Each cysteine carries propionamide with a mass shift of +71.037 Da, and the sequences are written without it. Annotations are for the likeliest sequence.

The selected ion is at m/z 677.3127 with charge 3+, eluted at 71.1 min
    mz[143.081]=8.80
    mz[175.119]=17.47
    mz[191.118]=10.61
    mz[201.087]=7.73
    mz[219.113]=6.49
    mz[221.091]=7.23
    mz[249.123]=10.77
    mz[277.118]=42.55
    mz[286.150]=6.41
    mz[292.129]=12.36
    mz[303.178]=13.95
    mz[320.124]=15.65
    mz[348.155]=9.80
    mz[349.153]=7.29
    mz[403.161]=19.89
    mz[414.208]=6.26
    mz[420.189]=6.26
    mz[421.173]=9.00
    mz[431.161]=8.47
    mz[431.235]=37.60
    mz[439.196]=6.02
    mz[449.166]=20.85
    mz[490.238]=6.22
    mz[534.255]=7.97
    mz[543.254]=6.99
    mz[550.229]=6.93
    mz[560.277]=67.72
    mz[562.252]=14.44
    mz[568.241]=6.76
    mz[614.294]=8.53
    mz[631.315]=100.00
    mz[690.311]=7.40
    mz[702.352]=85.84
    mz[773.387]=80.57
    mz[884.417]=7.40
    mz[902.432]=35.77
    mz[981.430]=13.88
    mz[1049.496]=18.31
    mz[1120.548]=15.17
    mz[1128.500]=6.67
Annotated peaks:
175.119	y(1) +R
303.178	y(2) +Q
431.235	y(3) +Q
560.277	y(4) +E
631.315	y(5) +A
702.352	y(6) +A
773.387	y(7) +A
902.432	y(8) +E
1049.496	y(9) +F
320.124	b(3) +GDF
449.166	b(4) +E
562.252	b(5) +L
690.311	b(6) +Q
981.430	b(9) +GYA
1128.500	b(10) +F
286.150	y(2)-17
414.208	y(3)-17
543.254	y(4)-17
614.294	y(5)-17
884.417	y(8)-18
292.129	a(3)
421.173	a(4)
534.255	a(5)
143.081	internal AA
191.118	internal AF-28
201.087	internal EA
219.113	internal AF
221.091	internal GY
249.123	internal FE-28
277.118	internal FE
348.155	internal AFE
349.153	internal QGY
420.189	internal QGYA
439.196	internal GYAF
Best hit: GDFELQGYAFEAAAEQQR (confidence 99%)
PTMs: none | Molecular formula: C89H128N24O31 | Precursor mass error: -0.7 ppm | Explained intensity: 92% | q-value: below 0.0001 | Protein: Beta-ureidopropionase 1 (UPB1, A0A3Q1MFR9) | Precursor neutral mass: 2028.916 Da | Residues the ladder does not order: G1-F3, G7-A9

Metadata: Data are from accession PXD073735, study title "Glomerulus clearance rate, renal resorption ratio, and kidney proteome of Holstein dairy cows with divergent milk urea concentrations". Material from Bos taurus was analysed. Recorded for this sample: strain: German Holstein; material: kidney cortex and medulla; medium: total mixed ration, 15% crude protein. The peptides come from proteins digested with trypsin. These spectra were measured on Q Exactive HF.